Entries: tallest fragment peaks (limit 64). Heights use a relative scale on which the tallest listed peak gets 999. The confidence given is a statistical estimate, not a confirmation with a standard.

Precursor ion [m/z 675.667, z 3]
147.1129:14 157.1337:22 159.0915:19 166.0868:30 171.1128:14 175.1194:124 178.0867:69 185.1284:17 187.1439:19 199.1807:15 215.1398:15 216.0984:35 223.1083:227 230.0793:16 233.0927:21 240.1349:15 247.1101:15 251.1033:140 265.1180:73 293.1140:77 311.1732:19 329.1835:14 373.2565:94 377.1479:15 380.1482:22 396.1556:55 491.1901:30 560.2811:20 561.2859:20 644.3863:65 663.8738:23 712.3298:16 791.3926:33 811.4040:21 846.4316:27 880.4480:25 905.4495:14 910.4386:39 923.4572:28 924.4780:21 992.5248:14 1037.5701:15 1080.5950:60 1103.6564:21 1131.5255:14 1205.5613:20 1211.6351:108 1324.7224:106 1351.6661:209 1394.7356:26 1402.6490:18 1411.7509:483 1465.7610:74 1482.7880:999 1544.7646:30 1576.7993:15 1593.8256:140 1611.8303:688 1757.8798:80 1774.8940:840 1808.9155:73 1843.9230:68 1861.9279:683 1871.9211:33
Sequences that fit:
  YSYEASLMALHDRDVVR - almost certain
Mods: none
Bonds covered: 11 of 16
Protein match: Formate acetyltransferase (pflB, A0A156SJI7)
Protein positions: 505-521
Species: Enterobacter cloacae
Neutral mass: 2023.979 Da
Residues the ladder does not order: A9-D12, R13-D14
Annotation:
147.1129 14 ?
157.1337 22 int. AL-CO
159.0915 19 ?
166.0868 30 ?
171.1128 14 ?
175.1194 124 y1
178.0867 69 ?
185.1284 17 int. AL
187.1439 19 ?
199.1807 15 ?
215.1398 15 ?
216.0984 35 ?
223.1083 227 a2
230.0793 16 ?
233.0927 21 b2-H2O
240.1349 15 ?
247.1101 15 ?
251.1033 140 b2
265.1180 73 int. YE-CO
293.1140 77 int. YE
311.1732 19 ?
329.1835 14 ?
373.2565 94 y3
377.1479 15 ?
380.1482 22 int. SYE
396.1556 55 b3-H2O
491.1901 30 ?
560.2811 20 ?
561.2859 20 ?
644.3863 65 y5
663.8738 23 ?
712.3298 16 ?
791.3926 33 ?
811.4040 21 ?
846.4316 27 ?
880.4480 25 ?
905.4495 14 ?
910.4386 39 ?
923.4572 28 ?
924.4780 21 ?
992.5248 14 y8-NH3
1037.5701 15 ?
1080.5950 60 y9
1103.6564 21 ?
1131.5255 14 ?
1205.5613 20 ?
1211.6351 108 y10
1324.7224 106 y11
1351.6661 209 ?
1394.7356 26 y12-NH3
1402.6490 18 ?
1411.7509 483 y12
1465.7610 74 y13-NH3
1482.7880 999 y13
1544.7646 30 ?
1576.7993 15 ?
1593.8256 140 y14-H2O
1611.8303 688 y14
1757.8798 80 y15-NH3
1774.8940 840 y15
1808.9155 73 ?
1843.9230 68 y16-H2O
1861.9279 683 y16
1871.9211 33 ?

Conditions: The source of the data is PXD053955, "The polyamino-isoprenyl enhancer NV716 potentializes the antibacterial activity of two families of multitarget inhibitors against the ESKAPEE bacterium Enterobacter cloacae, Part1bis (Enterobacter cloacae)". Sample origin: Enterobacter cloacae. The sample: strain: ATCC 23355; material: cell lysate; extract: streptavidin enrichment of click-labelled proteins. Enzyme used for proteolysis: trypsin. The spectra were recorded on Q Exactive Plus. Peaks come from MaxQuant's processed lists, in which most multiply charged fragments are given as 1+.